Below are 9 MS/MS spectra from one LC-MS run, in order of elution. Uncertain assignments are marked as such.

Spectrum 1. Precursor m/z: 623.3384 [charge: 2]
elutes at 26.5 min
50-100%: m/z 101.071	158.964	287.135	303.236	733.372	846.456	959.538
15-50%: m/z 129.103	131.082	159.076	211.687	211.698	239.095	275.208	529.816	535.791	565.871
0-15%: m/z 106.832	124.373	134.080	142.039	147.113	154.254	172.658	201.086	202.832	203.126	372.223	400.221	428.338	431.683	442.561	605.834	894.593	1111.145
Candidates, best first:
1. SAQILAEEEKK (prob. 99%)
Backbone bonds with an ion: 6 of 10
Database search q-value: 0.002
Fragment assignments: y1 at 147.11, y2 at 275.21, y6 at 733.37, y7 at 846.46, y8 at 959.54, b2 at 159.08, b3 at 287.14, b4 at 400.22, y1-H2O at 129.10, y9-NH3^2 at 535.79, a2 at 131.08, a4 at 372.22, int AE at 201.09, Imm-Q at 101.07

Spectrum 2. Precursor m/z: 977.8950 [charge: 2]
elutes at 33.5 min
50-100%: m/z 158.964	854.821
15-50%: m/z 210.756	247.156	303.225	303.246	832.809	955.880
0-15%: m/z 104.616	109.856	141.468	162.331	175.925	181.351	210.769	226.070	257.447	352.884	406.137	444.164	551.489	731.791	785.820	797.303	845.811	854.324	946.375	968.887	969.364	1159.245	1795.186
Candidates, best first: unidentified

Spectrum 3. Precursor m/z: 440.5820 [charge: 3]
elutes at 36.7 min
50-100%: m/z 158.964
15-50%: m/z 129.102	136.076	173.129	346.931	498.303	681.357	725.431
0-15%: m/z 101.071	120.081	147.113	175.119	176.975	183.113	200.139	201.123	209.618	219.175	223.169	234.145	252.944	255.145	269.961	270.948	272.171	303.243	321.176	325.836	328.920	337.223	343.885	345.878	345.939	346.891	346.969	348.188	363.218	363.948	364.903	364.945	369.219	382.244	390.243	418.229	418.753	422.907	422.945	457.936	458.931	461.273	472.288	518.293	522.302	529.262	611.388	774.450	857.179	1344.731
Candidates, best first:
1. RIIDIYQPSSK (prob. 99%)
Backbone bonds with an ion: 7 of 10
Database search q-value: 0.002
Fragment assignments: y1 at 147.11, y2 at 234.15, y3 at 321.18, y4 at 418.23, y4^2 at 209.62, b4 at 498.30, b5 at 611.39, b6 at 774.45, y1-H2O at 129.10, y5-NH3 at 529.26, Imm-Q at 101.07, Imm-Y at 136.08

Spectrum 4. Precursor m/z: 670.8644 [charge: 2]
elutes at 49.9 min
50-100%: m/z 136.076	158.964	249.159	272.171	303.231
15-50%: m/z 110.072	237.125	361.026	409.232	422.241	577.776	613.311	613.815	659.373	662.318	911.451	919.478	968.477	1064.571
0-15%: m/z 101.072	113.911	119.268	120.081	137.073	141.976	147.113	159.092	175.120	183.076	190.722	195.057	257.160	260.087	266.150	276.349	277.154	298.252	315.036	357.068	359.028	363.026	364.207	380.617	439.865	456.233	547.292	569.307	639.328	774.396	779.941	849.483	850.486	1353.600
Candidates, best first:
1. LYSQSINLFQK (prob. 90%)
Backbone bonds with an ion: 4 of 10
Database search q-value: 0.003
Fragment assignments: y1 at 147.11, y3 at 422.24, y7 at 849.48, y9 at 1064.57, b2 at 277.15, b8 at 919.48, y2-H2O at 257.16, a2 at 249.16, Imm-Q at 101.07, Imm-F at 120.08, Imm-Y at 136.08, y7 iso1 at 850.49

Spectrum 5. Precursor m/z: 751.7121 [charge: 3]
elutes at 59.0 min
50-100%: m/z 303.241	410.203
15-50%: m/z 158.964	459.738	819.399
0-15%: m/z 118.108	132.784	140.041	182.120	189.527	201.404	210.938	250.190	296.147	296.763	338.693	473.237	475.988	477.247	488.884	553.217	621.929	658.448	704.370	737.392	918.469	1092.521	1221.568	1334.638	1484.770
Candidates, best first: none found

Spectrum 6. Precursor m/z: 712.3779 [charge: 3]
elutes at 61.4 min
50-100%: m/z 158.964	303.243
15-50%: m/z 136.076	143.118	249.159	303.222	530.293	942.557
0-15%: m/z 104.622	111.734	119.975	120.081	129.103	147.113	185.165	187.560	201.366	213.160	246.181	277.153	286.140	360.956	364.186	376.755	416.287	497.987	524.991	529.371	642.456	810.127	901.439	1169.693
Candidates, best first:
1. VLGTGNC[+57.0215]TYGGIGDQIIAVVK (prob. 90%)
Backbone bonds with an ion: 8 of 20
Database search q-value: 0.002
Fragment assignments: y1 at 147.11, y2 at 246.18, y4 at 416.29, y5 at 529.37, y6 at 642.46, y9 at 942.56, y12 at 1169.69, b2 at 213.16, y1-H2O at 129.10, a2 at 185.17, int IGD at 286.14, Imm-Y at 136.08

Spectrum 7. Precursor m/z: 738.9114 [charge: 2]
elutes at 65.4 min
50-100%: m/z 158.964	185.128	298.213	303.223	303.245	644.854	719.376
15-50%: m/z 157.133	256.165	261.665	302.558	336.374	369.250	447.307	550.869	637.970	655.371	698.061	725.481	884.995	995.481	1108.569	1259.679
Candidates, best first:
1. ALLALFEPM[+15.9949]GLTGK (prob. 90%)
Backbone bonds with an ion: 5 of 13
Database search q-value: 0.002
Fragment assignments: y7 at 719.38, y9 at 995.48, y10 at 1108.57, b2 at 185.13, b3 at 298.21, b4 at 369.25, a2 at 157.13

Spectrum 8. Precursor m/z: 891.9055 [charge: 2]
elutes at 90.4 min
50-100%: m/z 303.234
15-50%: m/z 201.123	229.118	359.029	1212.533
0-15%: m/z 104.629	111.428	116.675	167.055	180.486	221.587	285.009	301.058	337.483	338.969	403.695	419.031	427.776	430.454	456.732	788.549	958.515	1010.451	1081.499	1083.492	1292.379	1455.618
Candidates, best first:
1. DLVNEMADEMAEIFR (prob. 90%)
Backbone bonds with an ion: 5 of 14
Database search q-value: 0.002
Fragment assignments: y8 at 1010.45, y9 at 1081.50, y10 at 1212.53, y12 at 1455.62, b2 at 229.12, a2 at 201.12

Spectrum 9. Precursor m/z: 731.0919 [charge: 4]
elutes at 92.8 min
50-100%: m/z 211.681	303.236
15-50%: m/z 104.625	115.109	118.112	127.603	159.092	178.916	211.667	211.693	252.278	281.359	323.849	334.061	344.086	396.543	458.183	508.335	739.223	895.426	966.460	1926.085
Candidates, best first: no reliable match

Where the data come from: The sample was obtained from Synechocystis sp. PCC 6803. Sample details: strain: FLAG-ChlG/ΔchlG/ΔhliC; genotype: FLAG-tagged ChlG, chlG deletion, hliC knockout; material: thylakoid membranes; treatment: high light (300 µmol photons m-2 s-1); time: 2 h high light; medium: BG11; extract: anti-FLAG pulldown of FLAG-ChlG complexes. Protease for the digest: trypsin. Acquisition was done on Q Exactive HF.